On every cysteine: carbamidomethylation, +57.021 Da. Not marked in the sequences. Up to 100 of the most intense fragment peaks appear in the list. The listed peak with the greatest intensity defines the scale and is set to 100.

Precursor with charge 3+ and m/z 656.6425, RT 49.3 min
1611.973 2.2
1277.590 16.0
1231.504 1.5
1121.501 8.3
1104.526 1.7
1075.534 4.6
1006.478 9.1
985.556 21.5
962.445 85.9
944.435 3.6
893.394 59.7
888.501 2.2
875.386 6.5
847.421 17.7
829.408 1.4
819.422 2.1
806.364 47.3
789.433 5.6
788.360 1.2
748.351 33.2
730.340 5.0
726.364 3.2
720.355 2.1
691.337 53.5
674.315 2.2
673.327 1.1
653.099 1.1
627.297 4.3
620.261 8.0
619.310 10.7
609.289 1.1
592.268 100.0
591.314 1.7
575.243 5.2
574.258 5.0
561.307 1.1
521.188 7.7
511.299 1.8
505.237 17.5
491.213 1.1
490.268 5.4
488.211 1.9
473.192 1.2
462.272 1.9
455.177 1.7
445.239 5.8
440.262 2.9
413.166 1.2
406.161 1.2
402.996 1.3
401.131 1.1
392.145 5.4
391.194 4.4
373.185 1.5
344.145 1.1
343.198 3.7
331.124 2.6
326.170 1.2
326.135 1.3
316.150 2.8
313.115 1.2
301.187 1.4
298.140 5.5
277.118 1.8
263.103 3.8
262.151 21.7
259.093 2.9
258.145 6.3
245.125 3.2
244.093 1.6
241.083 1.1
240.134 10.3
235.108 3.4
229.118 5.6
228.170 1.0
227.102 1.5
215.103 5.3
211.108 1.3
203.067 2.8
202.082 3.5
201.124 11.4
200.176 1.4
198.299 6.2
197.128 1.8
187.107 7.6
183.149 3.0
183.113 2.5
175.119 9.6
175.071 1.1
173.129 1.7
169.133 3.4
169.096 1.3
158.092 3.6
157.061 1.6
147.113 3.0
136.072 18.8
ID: KVDFEEVDLSDVSNESR
How sure: 99%
Next best: none
Modified residues: none | Molecular formula: C82H130N22O34 | Share of listed intensity explained: 84% | Cleavages seen: 15 of 16 | Organism: Schistosoma mansoni | Observed mass: 1966.906 Da
Fragment matches: 592.268 = y5, 962.445 = b8, 893.394 = y8, 691.337 = y6, 806.364 = y7, 748.351 = b6, 262.151 = y2, 847.421 = b7, 505.237 = y4, 1277.590 = b11, 201.124 = internal LS, 619.310 = b5, 175.119 = y1, 1006.478 = y9, 1121.501 = y10, 521.188 = internal DFEE, 187.107 = internal VS, 875.386 = y8-18, 229.118 = internal EV, 298.140 = internal DLS-18, 392.145 = internal DFE, 490.268 = b4, 215.103 = internal VD, 575.243 = y5-17, 730.340 = b6-18, 574.258 = y5-18, 1075.534 = b9, 391.194 = y3, 263.103 = internal DF, 343.198 = b3, 158.092 = y1-17, 944.435 = b8-18, 202.082 = internal SN, 235.108 = internal DF-28, 245.125 = y2-17, 259.093 = internal EE, 203.067 = internal SD, 316.150 = internal DLS, 331.124 = internal SNE, 183.113 = internal LS-18, 674.315 = y6-17, 819.422 = a7, 720.355 = a6, 462.272 = a4, 488.211 = y4-17, 277.118 = internal FE, 591.314 = a5, 173.129 = internal LS-28, 244.093 = internal NE, 373.185 = y3-18, 200.176 = a2, 829.408 = b7-18, 326.135 = internal EVD-18, 169.096 = internal VS-18, 211.108 = internal EV-18, 788.360 = y7-18, 326.170 = b3-17, 313.115 = internal SNE-18, 406.161 = internal FEE, 491.213 = internal VDFE, 673.327 = y6-18, 241.083 = internal EE-18, 175.071 = internal SD-28, 344.145 = internal EVD, 228.170 = b2
Probable co-eluting peptide: GSLAPVESVDVIK, 2+, precursor 657.37. Ions: 147.113 = y1, 258.145 = b3, 789.433 = y7, 888.501 = y8, 985.556 = y9

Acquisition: The sample is from Schistosoma mansoni. Sample details: material: esophageal fragment; time: adult, 45 days after mouse infection. The digestion used trypsin.